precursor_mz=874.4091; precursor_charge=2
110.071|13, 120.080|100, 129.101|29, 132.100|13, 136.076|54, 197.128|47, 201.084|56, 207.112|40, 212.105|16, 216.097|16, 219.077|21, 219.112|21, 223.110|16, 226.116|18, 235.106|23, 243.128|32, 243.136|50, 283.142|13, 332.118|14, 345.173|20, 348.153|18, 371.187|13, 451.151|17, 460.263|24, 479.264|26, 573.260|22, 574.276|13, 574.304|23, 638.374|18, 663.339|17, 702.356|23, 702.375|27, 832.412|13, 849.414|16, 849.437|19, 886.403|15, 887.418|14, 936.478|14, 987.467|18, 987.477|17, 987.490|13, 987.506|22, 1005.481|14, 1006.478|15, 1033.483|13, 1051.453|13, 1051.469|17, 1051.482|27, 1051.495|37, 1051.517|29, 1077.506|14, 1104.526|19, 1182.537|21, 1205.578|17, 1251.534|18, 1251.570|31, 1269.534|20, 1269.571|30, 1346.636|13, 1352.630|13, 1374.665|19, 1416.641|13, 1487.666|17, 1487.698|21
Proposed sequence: KM(ox)ALNQFSDMSFAEI (secure)
Mods: oxidation on M2
Monoisotopic mass: 1746.7957 Da
Mass error: +4.5 ppm
Intensity explained: 36%
Bonds covered: 11 of 14
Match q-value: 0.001
Organism: Homo sapiens
Precursor neutral mass: 1746.804 Da
Marked peaks: 120.08 -> F immonium, 243.14 -> y2-H2O, 1269.57 -> b11, 1051.48 -> b9, 479.26 -> y4, 460.26 -> b4, 574.30 -> b5, 702.36 -> b6, 1182.54 -> b10, 849.44 -> b7, 638.37 -> b6-CH4SO, 1251.53 -> b11-H2O, 348.15 -> internal-FAE, 1487.67 -> b13, 1205.58 -> b11-CH4SO, 936.48 -> b8, 132.10 -> y1, 987.49 -> b9-CH4SO, 1033.48 -> b9-H2O, 1416.64 -> b12, 1352.63 -> b12-CH4SO, 832.41 -> b7-NH3

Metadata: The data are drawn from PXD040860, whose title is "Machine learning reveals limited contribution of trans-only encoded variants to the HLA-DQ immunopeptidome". Source organism: Homo sapiens. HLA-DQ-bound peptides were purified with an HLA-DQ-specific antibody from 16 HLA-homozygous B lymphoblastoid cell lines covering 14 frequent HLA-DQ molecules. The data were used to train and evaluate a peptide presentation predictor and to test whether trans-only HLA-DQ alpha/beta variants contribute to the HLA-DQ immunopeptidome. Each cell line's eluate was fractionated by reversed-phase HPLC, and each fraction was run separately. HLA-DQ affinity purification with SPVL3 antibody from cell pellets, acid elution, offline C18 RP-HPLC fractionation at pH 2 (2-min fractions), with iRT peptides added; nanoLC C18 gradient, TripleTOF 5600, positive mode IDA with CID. Recorded for this sample: run type: fraction series; strain: IHW09004; material: HLA-homozygous B lymphoblastoid cells; medium: RPMI with 15% fetal bovine serum and sodium pyruvate; extract: HLA-DQ-bound peptides (SPVL3 antibody affinity eluate); fraction: RP-HPLC fraction 25. Keep in mind that nobody digested this sample with a protease before measuring it. MS used: TripleTOF 5600.